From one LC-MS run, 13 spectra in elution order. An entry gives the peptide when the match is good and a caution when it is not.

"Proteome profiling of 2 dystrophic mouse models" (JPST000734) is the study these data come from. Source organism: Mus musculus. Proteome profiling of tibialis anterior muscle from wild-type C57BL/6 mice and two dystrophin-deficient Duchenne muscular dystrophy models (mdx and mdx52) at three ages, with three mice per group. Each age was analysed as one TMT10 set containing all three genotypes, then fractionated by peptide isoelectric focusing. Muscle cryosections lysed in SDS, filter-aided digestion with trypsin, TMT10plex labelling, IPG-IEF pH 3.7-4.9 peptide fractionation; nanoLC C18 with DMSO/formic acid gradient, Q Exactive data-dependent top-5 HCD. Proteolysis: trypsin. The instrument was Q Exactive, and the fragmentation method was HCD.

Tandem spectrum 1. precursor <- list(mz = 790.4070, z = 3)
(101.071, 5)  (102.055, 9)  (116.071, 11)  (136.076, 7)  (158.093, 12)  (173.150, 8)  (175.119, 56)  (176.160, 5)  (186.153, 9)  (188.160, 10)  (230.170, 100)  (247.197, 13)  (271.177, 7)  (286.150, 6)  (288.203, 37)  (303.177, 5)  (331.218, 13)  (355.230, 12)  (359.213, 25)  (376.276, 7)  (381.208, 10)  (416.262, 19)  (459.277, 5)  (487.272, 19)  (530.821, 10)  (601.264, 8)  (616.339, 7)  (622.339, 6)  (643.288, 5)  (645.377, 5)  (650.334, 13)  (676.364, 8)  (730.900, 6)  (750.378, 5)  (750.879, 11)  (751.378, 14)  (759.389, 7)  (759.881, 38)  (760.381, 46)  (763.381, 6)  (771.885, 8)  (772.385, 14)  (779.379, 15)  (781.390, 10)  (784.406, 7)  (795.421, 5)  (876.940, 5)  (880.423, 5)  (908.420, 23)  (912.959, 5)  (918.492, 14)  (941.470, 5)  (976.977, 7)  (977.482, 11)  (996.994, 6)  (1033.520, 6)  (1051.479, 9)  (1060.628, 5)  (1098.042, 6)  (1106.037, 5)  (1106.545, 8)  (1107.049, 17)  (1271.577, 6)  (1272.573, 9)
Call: [TMT6plex]-EQYEEE[Methyl]ME[Methyl]AK[TMT6plex]AELQR (85%)
Intensity explained: 50%
Protein's organism: Mus musculus
Peak assignments: {"230.170": "intact tag", "175.119": "y1", "359.213": "b1", "908.420": "b5", "416.262": "y3", "487.272": "b2", "779.379": "b4", "751.378": "a4", "331.218": "a1", "650.334": "b3", "158.093": "y1-NH3", "977.482": "b12++", "102.055": "imm. E", "1051.479": "b6", "616.339": "y5", "784.406": "precursor-H2O+++", "136.076": "imm. Y", "1098.042": "b14++", "622.339": "a3", "996.994": "y14-H2O++", "286.150": "y2-NH3", "912.959": "b11++", "303.177": "y2", "459.277": "a2", "101.071": "imm. Q", "880.423": "a5"}

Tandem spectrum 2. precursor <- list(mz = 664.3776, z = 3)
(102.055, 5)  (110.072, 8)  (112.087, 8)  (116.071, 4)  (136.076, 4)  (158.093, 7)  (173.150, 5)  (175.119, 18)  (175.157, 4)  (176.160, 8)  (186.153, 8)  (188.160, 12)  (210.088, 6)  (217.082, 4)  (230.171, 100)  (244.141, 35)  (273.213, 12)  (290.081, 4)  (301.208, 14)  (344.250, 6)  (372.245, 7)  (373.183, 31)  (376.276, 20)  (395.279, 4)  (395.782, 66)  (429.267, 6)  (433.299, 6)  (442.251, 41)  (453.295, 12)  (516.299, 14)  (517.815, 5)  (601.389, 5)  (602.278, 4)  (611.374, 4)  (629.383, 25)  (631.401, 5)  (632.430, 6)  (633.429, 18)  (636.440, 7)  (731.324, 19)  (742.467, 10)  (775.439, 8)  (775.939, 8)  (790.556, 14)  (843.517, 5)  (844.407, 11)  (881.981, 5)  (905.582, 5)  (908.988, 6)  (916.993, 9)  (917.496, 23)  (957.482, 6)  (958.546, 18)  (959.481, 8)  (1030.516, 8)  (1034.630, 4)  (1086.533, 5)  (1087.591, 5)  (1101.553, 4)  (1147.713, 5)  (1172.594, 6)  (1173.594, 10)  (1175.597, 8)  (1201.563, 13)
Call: [TMT6plex]-PDC[Carbamidomethyl]EIIEDGK[TMT6plex]K[TMT6plex] (99%)
Intensity explained: 44%
Protein's organism: Mus musculus
Peak assignments: {"230.171": "intact tag", "395.782": "y3++", "442.251": "b2", "376.276": "y1", "731.324": "b4", "790.556": "y3", "1201.563": "b8", "453.295": "y4++", "844.407": "b5", "775.939": "y9++ isotope", "775.439": "y9++", "517.815": "y5++", "102.055": "imm. E", "1086.533": "b7", "1147.713": "y6", "905.582": "y4", "1034.630": "y5", "602.278": "b3"}

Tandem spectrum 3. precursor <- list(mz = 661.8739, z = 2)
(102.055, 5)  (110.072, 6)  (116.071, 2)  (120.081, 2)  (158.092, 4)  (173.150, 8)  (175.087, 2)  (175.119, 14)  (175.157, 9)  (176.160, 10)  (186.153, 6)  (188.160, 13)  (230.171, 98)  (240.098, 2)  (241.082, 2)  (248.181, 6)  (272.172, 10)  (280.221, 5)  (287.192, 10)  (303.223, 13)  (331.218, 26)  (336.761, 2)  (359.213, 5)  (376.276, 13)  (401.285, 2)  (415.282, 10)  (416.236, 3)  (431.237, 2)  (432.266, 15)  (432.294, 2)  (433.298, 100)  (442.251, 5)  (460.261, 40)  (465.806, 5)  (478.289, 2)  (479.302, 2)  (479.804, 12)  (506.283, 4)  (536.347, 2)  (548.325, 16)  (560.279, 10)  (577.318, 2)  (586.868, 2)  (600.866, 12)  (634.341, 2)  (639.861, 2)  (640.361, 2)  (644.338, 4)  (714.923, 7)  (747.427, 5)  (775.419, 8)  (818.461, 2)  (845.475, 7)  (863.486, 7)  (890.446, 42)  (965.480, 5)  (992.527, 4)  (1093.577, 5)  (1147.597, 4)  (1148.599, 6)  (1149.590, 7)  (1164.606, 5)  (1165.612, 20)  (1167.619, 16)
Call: [TMT6plex]-TEW[Oxidation]LDGK[TMT6plex] (65%)
Peak assignments: {"433.298": "y2", "230.171": "intact tag", "890.446": "b5", "460.261": "b2", "331.218": "b1", "548.325": "y3", "432.266": "a2", "376.276": "y1", "303.223": "a1", "775.419": "b4", "863.486": "y5", "845.475": "y5-H2O", "442.251": "b2-H2O", "747.427": "a4", "102.055": "imm. E", "992.527": "y6", "634.341": "a3"}

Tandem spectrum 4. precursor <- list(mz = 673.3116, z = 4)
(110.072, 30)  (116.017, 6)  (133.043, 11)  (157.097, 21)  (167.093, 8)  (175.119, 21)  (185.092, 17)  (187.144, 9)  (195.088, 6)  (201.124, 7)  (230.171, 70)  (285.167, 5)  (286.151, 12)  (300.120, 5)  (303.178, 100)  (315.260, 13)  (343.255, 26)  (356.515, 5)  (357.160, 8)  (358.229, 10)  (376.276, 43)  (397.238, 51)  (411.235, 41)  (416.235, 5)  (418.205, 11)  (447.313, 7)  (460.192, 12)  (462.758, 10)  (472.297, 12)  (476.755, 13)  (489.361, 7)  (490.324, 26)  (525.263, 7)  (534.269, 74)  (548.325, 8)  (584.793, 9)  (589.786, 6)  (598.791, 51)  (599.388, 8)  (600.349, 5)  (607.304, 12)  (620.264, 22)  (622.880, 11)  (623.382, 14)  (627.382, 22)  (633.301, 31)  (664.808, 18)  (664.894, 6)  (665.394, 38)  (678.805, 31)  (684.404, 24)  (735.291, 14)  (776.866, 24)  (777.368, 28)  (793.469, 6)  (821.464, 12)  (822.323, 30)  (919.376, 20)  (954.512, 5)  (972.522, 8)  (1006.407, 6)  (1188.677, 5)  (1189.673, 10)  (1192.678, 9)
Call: [TMT6plex]-LFHGHMDEC[Carbamidomethyl]LTISPSDSDDQR at M+1 (99%)
Intensity explained: 70%
Protein's organism: Mus musculus
Peak assignments: {"303.178": "y2", "534.269": "b7++", "230.171": "intact tag", "598.791": "b8++", "411.235": "b5++", "678.805": "b9++", "822.323": "y7", "110.072": "imm. H", "777.368": "b11-H2O++ isotope", "343.255": "b1", "490.324": "b2", "684.404": "b4", "776.866": "b11-H2O++", "620.264": "y5", "627.382": "b3", "157.097": "internal SP-CO", "175.119": "y1", "919.376": "y8", "185.092": "internal SP", "735.291": "y6", "476.755": "b6++", "315.260": "a1", "821.464": "b5", "460.192": "y8++", "286.151": "y2-NH3", "133.043": "imm. C(cam)", "418.205": "y3", "599.388": "a3", "167.093": "internal HG-CO", "201.124": "internal IS", "525.263": "b7-H2O++", "1006.407": "y9", "793.469": "a5", "195.088": "internal HG", "589.786": "b8-H2O++", "300.120": "internal PSD", "356.515": "b7+++", "285.167": "y2-H2O"}

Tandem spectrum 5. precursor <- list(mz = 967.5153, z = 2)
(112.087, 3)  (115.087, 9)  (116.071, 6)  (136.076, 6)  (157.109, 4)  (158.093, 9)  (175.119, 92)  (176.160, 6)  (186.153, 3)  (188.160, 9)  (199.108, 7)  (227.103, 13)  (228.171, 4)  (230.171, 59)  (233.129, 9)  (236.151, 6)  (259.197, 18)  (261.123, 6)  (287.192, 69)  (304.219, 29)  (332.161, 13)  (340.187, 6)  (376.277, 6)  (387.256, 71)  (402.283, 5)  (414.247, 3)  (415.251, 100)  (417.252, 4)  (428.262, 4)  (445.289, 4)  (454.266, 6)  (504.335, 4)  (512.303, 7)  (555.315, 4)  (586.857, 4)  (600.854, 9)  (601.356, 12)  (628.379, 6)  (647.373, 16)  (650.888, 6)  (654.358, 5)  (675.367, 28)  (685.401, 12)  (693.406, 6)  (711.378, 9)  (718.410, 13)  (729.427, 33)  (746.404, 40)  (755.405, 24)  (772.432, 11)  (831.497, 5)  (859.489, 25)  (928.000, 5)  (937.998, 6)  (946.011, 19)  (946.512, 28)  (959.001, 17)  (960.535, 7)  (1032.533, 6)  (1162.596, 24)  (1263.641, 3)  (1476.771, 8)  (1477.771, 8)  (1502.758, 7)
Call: [TMT6plex]-GQPYAITSDTPELR[Deamidated]R (80%)
Peak assignments: {"415.251": "b2", "175.119": "y1", "387.256": "a2", "287.192": "b1", "230.171": "intact tag", "746.404": "b5", "675.367": "b4", "859.489": "b6", "1162.596": "b9", "755.405": "y6-NH3", "259.197": "a1", "959.001": "precursor-NH3++", "647.373": "a4", "332.161": "internal PYA", "227.103": "internal PE", "718.410": "a5", "772.432": "y6", "158.093": "y1-NH3", "233.129": "internal PY-CO", "199.108": "internal TP", "1502.758": "y13-NH3", "960.535": "b7", "512.303": "b3", "261.123": "internal PY", "340.187": "internal PEL", "136.076": "imm. Y", "654.358": "y5-NH3", "831.497": "a6", "445.289": "y3", "428.262": "y3-NH3", "157.109": "y1-H2O", "1263.641": "b10", "112.087": "imm. R-NH3"}

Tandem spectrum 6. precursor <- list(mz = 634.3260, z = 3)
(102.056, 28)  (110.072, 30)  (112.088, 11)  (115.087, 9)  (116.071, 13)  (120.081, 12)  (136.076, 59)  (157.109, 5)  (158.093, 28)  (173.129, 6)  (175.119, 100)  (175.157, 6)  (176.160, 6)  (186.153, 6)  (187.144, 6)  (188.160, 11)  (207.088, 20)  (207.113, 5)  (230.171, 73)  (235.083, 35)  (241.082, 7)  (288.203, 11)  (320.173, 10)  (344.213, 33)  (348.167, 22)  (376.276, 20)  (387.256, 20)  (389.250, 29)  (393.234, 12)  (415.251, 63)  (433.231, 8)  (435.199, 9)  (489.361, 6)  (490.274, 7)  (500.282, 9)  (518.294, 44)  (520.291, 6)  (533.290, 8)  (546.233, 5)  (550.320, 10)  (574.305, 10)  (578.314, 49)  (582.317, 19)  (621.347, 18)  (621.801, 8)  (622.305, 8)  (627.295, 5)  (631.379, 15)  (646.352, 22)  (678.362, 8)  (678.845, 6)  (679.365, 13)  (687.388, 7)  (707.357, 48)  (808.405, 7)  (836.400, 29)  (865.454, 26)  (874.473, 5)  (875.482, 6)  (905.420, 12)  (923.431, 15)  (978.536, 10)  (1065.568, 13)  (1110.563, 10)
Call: [TMT6plex]-NAYEESLD[Dehydrated]HLETLR (90%)
Intensity explained: 76%
Protein's organism: Mus musculus
Peak assignments: {"175.119": "y1", "230.171": "intact tag", "415.251": "b2", "136.076": "imm. Y", "578.314": "b3", "707.357": "b4", "518.294": "y4", "235.083": "internal D[Dehydrated]H", "344.213": "b1", "110.072": "imm. H", "389.250": "y3", "836.400": "b5", "102.056": "imm. E", "158.093": "y1-NH3", "865.454": "y7", "348.167": "internal LD[Dehydrated]H", "387.256": "a2", "207.088": "internal D[Dehydrated]H-CO", "631.379": "y5", "923.431": "b6", "1065.568": "y9", "679.365": "a4", "905.420": "b6-H2O", "288.203": "y2", "112.088": "imm. R-NH3", "978.536": "y8", "550.320": "a3", "500.282": "y4-H2O", "435.199": "internal SLD[Dehydrated]H", "433.231": "y7++", "533.290": "y9++", "808.405": "a5", "157.109": "y1-H2O"}

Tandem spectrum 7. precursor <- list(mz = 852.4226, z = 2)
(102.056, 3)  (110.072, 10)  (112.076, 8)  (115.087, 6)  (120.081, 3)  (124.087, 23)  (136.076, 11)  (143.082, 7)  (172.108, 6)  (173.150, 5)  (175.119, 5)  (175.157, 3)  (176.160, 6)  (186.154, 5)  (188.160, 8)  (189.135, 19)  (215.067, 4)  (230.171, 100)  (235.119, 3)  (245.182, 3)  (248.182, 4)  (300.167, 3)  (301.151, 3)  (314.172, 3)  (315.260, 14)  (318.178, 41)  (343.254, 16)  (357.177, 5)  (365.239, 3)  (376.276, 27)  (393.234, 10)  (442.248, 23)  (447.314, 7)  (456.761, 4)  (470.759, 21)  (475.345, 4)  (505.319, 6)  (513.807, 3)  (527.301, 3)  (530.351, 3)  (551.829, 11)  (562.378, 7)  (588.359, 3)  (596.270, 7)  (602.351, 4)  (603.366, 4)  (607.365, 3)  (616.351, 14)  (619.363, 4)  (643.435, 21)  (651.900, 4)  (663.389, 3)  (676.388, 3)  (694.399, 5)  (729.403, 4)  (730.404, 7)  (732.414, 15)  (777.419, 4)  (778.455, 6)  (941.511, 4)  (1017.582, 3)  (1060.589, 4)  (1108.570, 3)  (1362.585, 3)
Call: [TMT6plex]-IYTSIGEDYDE[Methyl]R (65%); or [TMT6plex]-IYTSIGEDYDER[Methyl] (25%)
Protein's organism: Mus musculus
Peak assignments (best match): {"230.171": "intact tag", "318.178": "y2", "343.254": "b1", "315.260": "a1", "136.076": "imm. Y", "596.270": "y4", "694.399": "b4", "175.119": "y1", "301.151": "y2-NH3", "607.365": "b3", "676.388": "b4-H2O", "300.167": "y2-H2O", "1108.570": "b8", "102.056": "imm. E"}

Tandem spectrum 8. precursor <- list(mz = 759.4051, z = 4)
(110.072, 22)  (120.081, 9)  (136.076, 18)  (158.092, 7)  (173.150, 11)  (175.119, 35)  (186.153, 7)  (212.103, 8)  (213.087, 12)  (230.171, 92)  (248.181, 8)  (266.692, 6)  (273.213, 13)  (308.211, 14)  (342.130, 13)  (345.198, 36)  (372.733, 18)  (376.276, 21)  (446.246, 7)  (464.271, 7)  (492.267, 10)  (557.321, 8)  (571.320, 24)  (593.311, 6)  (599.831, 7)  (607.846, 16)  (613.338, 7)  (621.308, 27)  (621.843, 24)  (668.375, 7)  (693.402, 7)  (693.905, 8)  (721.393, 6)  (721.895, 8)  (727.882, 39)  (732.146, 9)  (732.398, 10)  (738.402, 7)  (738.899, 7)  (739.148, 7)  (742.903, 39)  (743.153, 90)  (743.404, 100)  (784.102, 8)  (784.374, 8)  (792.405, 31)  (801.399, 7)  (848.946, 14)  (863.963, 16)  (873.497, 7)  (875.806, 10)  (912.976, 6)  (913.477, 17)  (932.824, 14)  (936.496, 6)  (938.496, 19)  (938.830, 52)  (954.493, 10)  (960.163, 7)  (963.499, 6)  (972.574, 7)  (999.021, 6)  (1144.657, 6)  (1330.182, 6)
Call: [TMT6plex]-DFEYK[TMT6plex]TPDELQTAVEEM[Oxidation]K[TMT6plex]R at M+2 (99%)
Intensity explained: 64%
Protein's organism: Mus musculus
Peak assignments: {"743.404": "precursor-CH4SO++++ 2nd isotope", "230.171": "intact tag", "743.153": "precursor-CH4SO++++ isotope", "727.882": "b8++", "742.903": "precursor-CH4SO++++", "345.198": "b1", "175.119": "y1", "792.405": "b9++", "621.308": "b3", "621.843": "b6++", "571.320": "b5++", "136.076": "imm. Y", "913.477": "b11++ isotope", "848.946": "b10++", "342.130": "internal PDE", "492.267": "b2", "954.493": "b12-H2O++", "120.081": "imm. F", "784.374": "b4", "446.246": "y9+++", "873.497": "y5-CH4SO", "158.092": "y1-NH3", "972.574": "y6-CH4SO", "464.271": "a2", "999.021": "b13++", "912.976": "b11++", "1144.657": "y8-CH4SO", "963.499": "b12++", "266.692": "y2++", "593.311": "a3"}

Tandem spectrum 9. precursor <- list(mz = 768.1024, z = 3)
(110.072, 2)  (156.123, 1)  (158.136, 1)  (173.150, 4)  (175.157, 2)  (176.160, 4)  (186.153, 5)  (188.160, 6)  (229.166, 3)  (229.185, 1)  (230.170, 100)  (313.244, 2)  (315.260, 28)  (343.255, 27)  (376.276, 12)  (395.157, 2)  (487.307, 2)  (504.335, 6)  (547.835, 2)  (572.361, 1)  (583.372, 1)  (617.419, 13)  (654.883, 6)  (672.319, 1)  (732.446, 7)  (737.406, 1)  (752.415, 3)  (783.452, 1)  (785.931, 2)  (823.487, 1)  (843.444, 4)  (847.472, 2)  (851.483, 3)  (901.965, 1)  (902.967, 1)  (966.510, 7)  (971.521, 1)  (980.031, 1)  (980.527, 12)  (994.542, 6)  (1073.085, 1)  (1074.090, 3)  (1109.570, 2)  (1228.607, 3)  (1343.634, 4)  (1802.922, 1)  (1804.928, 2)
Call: [TMT6plex]-IPE[Dehydrated]GEK[TMT6plex]VDFDDIQK[TMT6plex] (45%); or [TMT6plex]-IPEGE[Dehydrated]K[TMT6plex]VDFDDIQK[TMT6plex] (45%)
Protein's organism: Mus musculus
Peak assignments (best match): {"230.170": "intact tag", "315.260": "a1", "343.255": "b1", "617.419": "y3", "376.276": "y1", "980.527": "y13++", "732.446": "y4", "504.335": "y2", "654.883": "b8++", "994.542": "y6", "843.444": "b11++", "752.415": "internal PE[Dehydrated]GEK[TMT6plex]", "851.483": "internal PE[Dehydrated]GEK[TMT6plex]V", "487.307": "y2-NH3", "1109.570": "y7", "785.931": "b10++", "547.835": "b6++", "395.157": "internal PE[Dehydrated]GE", "847.472": "y5", "783.452": "y9++", "737.406": "b5", "572.361": "internal K[TMT6plex]VD", "971.521": "y13-H2O++"}

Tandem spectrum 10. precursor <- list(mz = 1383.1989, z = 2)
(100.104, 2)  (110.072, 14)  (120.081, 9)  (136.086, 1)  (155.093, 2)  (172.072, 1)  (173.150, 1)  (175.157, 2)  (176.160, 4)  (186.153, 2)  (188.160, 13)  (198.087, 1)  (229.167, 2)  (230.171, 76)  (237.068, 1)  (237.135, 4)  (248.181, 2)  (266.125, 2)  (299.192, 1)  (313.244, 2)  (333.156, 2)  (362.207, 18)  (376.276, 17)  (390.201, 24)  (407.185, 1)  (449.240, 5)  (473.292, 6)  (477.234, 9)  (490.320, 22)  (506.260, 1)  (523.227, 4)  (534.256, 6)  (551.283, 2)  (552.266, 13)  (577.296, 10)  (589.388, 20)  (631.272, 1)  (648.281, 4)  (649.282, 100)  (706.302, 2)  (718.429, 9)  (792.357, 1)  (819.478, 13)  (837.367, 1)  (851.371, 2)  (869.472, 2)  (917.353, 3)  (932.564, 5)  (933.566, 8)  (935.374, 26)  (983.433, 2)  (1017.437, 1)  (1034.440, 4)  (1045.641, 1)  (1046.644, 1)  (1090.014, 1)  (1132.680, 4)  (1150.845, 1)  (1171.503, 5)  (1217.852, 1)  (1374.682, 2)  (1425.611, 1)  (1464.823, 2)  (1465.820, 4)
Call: [TMT6plex]-C[Carbamidomethyl]SGN[Deamidated]GGGDVHQGFQSLLTEVNK[TMT6plex] at M+2 (90%)
Intensity explained: 82%
Peak assignments: {"649.282": "b4", "230.171": "intact tag", "935.374": "b8", "390.201": "b1", "490.320": "y2", "589.388": "y3", "362.207": "a1", "376.276": "y1", "110.072": "imm. H", "819.478": "y5", "120.081": "imm. F", "477.234": "b2", "718.429": "y4", "933.566": "y6 isotope", "534.256": "b3", "473.292": "y2-NH3", "449.240": "a2", "932.564": "y6", "1171.503": "b10", "1034.440": "b9", "237.135": "internal VH", "1132.680": "y8", "1465.820": "y11 isotope", "1464.823": "y11", "706.302": "b5", "266.125": "internal HQ", "333.156": "internal QGF", "1046.644": "y7 isotope", "1045.641": "y7", "172.072": "internal GGG", "631.272": "b4-H2O", "506.260": "a3"}

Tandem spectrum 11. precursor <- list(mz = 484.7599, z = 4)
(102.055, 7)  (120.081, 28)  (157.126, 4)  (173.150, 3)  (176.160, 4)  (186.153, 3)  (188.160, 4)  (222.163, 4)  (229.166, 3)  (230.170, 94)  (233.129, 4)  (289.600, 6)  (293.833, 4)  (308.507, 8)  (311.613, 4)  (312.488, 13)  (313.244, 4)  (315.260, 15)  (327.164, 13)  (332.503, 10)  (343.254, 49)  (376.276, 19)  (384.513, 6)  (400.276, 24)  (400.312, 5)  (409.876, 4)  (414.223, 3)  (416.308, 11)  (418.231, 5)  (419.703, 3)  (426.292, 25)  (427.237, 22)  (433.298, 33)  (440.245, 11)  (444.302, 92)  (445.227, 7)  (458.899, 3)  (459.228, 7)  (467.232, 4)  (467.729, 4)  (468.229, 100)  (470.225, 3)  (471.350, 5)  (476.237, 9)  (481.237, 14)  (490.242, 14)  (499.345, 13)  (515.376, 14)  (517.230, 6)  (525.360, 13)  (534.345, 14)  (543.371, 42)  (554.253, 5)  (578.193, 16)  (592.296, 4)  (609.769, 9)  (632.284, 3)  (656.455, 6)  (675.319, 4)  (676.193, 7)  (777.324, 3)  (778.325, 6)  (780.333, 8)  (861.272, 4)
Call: [TMT6plex]-LTVLEGDPYFTGK[TMT6plex] and a calcium ion in place of two protons (+37.947 Da), position not fixed by the fragments (90%)
Protein's organism: Mus musculus
Peak assignments: {"230.170": "intact tag", "444.302": "b2", "343.254": "b1", "543.371": "b3", "433.298": "y2", "120.081": "imm. F", "426.292": "b2-H2O", "376.276": "y1", "315.260": "a1", "534.345": "y3", "515.376": "a3", "525.360": "b3-H2O", "416.308": "a2", "102.055": "imm. E", "656.455": "b4"}

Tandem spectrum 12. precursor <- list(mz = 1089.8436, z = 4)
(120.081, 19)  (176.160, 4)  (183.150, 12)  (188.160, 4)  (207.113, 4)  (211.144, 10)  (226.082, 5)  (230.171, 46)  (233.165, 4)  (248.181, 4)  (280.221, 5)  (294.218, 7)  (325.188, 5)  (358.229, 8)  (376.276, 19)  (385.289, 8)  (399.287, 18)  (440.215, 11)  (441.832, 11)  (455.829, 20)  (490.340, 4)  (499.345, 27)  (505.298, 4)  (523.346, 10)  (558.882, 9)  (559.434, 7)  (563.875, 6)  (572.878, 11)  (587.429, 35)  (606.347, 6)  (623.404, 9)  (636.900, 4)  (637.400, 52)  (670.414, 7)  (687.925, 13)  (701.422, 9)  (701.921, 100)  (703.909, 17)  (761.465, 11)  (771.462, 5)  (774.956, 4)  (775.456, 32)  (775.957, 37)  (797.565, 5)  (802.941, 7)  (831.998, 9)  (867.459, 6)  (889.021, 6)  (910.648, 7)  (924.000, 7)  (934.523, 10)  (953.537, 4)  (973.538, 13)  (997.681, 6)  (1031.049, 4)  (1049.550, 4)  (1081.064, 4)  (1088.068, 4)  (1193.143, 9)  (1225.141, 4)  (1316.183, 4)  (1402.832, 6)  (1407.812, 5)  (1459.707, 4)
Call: [TMT6plex]-K[TMT6plex]PLISFEEFINEPLNDVLEM[Oxidation]DK[TMT6plex]DYTFFK[TMT6plex] at M+2 (90%); or [TMT6plex]-K[TMT6plex]PLISFEEFINEP[Oxidation]LNDVLEMDK[TMT6plex]DYTFFK[TMT6plex] at M+2 (5%)
Intensity explained: 76%
Protein's organism: Mus musculus
Peak assignments (best match): {"701.921": "b8++", "637.400": "b7++", "230.171": "intact tag", "775.957": "b9++ isotope", "587.429": "b1", "775.456": "b9++", "499.345": "b5++", "455.829": "b4++", "376.276": "y1", "120.081": "imm. F", "399.287": "b3++", "703.909": "y7++", "183.150": "internal PL-CO", "572.878": "b6++", "440.215": "internal PLND", "523.346": "y2", "934.523": "y5", "211.144": "internal PL", "831.998": "b10++", "1193.143": "y16-CH4SO++", "294.218": "b1++", "670.414": "y3", "910.648": "b4", "559.434": "a1", "889.021": "b11++", "997.681": "b5", "563.875": "b6-H2O++", "1402.832": "b8", "771.462": "y4", "325.188": "internal PLN", "797.565": "b3", "1049.550": "y6", "490.340": "b5-H2O++", "1225.141": "y16++", "953.537": "b12++"}

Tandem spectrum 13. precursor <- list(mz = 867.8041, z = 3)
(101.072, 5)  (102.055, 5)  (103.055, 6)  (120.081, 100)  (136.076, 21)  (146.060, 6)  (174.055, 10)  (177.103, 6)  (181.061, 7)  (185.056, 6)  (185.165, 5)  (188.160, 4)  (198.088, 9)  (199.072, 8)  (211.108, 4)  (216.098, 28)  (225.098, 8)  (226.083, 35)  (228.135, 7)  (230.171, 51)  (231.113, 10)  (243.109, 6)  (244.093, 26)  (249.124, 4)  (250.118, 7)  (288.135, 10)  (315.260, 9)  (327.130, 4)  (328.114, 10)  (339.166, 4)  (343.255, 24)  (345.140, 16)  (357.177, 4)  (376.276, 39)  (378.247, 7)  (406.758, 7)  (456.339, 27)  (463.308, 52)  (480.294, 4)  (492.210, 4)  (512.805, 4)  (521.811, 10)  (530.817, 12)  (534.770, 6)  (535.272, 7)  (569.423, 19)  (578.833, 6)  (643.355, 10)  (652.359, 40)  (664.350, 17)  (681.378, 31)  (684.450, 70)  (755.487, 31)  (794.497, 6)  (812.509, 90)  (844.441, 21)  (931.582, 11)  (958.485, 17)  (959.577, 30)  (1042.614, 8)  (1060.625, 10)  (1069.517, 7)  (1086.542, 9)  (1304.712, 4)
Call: [TMT6plex]-ILLDAGFTNELVQNYW[Dioxidation]SK[TMT6plex] (90%)
Intensity explained: 81%
Protein's organism: Mus musculus
Peak assignments: {"120.081": "imm. F", "812.509": "b6", "684.450": "b4", "463.308": "y2", "230.171": "intact tag", "376.276": "y1", "226.083": "internal NE-H2O", "681.378": "y3", "755.487": "b5", "959.577": "b7", "216.098": "internal TN", "456.339": "b2", "244.093": "internal NE", "343.255": "b1", "844.441": "y4", "136.076": "imm. Y", "569.423": "b3", "958.485": "y5", "664.350": "y3-NH3", "345.140": "internal TNE", "931.582": "a7", "231.113": "internal FT-H2O", "1060.625": "b8", "1086.542": "y6", "315.260": "a1", "198.088": "internal TN-H2O", "1042.614": "b8-H2O", "1069.517": "y6-NH3", "535.272": "y6-H2O++ isotope", "228.135": "internal VQ", "534.770": "y6-H2O++", "243.109": "internal QN", "794.497": "b6-H2O", "102.055": "imm. E", "101.072": "imm. Q", "339.166": "internal NEL-H2O", "249.124": "internal FT", "357.177": "internal NEL", "327.130": "internal TNE-H2O", "492.210": "internal FTNE"}